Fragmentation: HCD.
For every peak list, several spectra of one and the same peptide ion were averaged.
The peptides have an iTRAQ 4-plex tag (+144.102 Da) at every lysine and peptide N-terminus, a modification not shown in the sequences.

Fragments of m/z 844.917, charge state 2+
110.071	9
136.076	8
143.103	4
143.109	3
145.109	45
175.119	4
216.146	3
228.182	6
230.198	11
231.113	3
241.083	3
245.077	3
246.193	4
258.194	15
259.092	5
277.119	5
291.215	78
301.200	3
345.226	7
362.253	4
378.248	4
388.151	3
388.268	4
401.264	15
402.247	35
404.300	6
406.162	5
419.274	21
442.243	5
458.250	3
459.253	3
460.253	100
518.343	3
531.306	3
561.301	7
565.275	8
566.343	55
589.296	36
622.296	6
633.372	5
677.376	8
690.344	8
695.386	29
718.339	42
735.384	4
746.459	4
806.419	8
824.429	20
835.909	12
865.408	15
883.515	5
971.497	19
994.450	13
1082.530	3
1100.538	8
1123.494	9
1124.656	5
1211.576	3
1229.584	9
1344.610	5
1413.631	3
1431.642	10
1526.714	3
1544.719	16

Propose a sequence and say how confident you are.
LSDEEFEEFQK, 99%

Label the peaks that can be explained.
145.11 is intact tag, 230.20 is a1+, 241.08 is internal EE-H2O, 245.08 is internal DE, 258.19 is b1+, 259.09 is internal EE, 277.12 is internal EF, 291.22 is y1+, 345.23 is b2+, 388.15 is internal EEF-H2O, 401.26 is y2-H2O+, 402.25 is y2-NH3+, 406.16 is internal EEF, 419.27 is y2+, 442.24 is b3-H2O+, 460.25 is b3+, 561.30 is a4+, 566.34 is y3+, 589.30 is b4+, 677.38 is y4-H2O+, 690.34 is a5+, 695.39 is y4+, 718.34 is b5+, 806.42 is y5-H2O+, 824.43 is y5+, 835.91 is parent-H2O++, 865.41 is b6+, 971.50 is y6+, 994.45 is b7+, 1082.53 is y7-H2O+, 1100.54 is y7+, 1123.49 is b8+, 1211.58 is y8-H2O+, 1229.58 is y8+, 1344.61 is y9+, 1413.63 is y10-H2O+, 1431.64 is y10+

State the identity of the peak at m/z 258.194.
At m/z 258.194: b1+, corresponding to the first residue (L), charge 1+.

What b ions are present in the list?
b1, b2, b3, b4, b5, b6, b7 and b8.